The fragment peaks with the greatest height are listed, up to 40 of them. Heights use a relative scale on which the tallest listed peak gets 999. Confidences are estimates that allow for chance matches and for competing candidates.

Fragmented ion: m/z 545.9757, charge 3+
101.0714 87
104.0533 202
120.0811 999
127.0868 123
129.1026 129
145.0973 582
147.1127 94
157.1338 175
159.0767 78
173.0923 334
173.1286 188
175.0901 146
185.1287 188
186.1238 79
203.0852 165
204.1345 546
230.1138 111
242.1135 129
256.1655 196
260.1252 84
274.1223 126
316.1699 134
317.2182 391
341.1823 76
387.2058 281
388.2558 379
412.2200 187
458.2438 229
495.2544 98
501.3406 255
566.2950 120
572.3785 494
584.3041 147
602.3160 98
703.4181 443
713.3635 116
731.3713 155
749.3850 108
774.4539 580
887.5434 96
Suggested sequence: TASITGAFLAMAIAIGK
How sure: almost certain
Modifications: none
Formula: C74H126N18O21S
Monoisotopic mass: 1634.9066 Da
Explained intensity: 87%
Cleavages seen: 12 of 16
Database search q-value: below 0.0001
Taxon: Bacillus subtilis
Measured neutral mass: 1634.905 Da
Residues the ladder does not order: T1-A2, I4-A7
Assignments: [(104.0533, "immonium M"), (120.0811, "immonium F"), (129.1026, "y1-18"), (145.0973, "a2"), (147.1127, "y1"), (157.1338, "internal LA-28"), (159.0767, "internal AS"), (173.0923, "b2"), (175.0901, "internal AM-28"), (185.1287, "internal LA"), (186.1238, "y2-18"), (203.0852, "internal AM"), (204.1345, "y2"), (230.1138, "internal TGA"), (242.1135, "b3-18"), (256.1655, "internal AIA"), (260.1252, "b3"), (274.1223, "internal AMA"), (316.1699, "internal LAM"), (317.2182, "y3"), (387.2058, "internal LAMA"), (388.2558, "y4"), (501.3406, "y5"), (572.3785, "y6"), (584.3041, "b7-18"), (602.3160, "b7"), (703.4181, "y7"), (731.3713, "b8-18"), (749.3850, "b8"), (774.4539, "y8"), (887.5434, "y9")]

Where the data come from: In terms of species, the sample is from Bacillus subtilis subsp. subtilis str. 168. Sample conditions: strain: 168. The digest was prepared with trypsin. Spectra from Q Exactive.